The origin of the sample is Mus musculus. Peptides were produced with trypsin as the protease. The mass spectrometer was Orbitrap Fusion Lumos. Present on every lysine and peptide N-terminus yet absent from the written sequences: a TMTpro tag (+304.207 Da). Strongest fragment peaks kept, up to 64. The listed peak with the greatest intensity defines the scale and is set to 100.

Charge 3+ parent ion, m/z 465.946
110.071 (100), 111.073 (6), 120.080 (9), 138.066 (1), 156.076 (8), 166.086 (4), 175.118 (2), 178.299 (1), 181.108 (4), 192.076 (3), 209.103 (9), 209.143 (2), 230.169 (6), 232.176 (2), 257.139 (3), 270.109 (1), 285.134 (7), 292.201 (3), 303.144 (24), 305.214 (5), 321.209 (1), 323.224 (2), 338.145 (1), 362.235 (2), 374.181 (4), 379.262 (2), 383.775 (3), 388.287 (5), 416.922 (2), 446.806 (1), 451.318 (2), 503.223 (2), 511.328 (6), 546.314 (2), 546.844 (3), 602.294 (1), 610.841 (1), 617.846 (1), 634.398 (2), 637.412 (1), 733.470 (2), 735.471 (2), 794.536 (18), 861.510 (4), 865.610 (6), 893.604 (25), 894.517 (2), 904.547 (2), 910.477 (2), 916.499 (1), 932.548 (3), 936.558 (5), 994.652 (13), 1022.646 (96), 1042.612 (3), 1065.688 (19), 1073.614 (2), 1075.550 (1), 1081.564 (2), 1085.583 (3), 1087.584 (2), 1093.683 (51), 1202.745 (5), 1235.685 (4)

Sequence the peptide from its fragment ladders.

Precursor at m/z 465.946 and 3+, hence neutral mass 1394.816 Da.

y series | from C-terminus | start H2O + H+ (19.018):
y1 166.086: +147.068 = F
y2 303.144: +137.058 = H
y3 374.181: +71.037 = A
y4 503.223: +129.042 = E
y5 602.294: +99.071 = V
Subtracting the last y ion from MH+: 793.53 = a mass that would fit G + K(+304.21), after taking off the terminal +304.21

b ions in order from the N-terminus, measured from a proton (1.007):
b1 362.235: +361.228 = G with the terminal +304.21
b2 794.536: +432.301 = K(+304.21)
b3 893.604: +99.068 = V
b4 1022.646: +129.042 = E
b5 1093.683: +71.037 = A
MH+ less water exceeds the last b ion by 284.13, corresponding to a mass that would fit F + H

Calculated mass 1394.817 Da; matched peptide GKVEAHF.

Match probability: 99%
Assignments: immonium H 110.07 | immonium H+i 111.07 | immonium F 120.08 | y1 166.09 | int(AH-CO) 181.11 | int(AH) 209.10 | y2-H2O 285.13 | y2 303.14 | cleaved tag 305.21 | int(EAH) 338.15 | b1 362.24 | y3 374.18 | y4 503.22 | y5 602.29 | b2 794.54 | a3 865.61 | b3 893.60 | a4 994.65 | b4 1022.65 | a5 1065.69 | b5 1093.68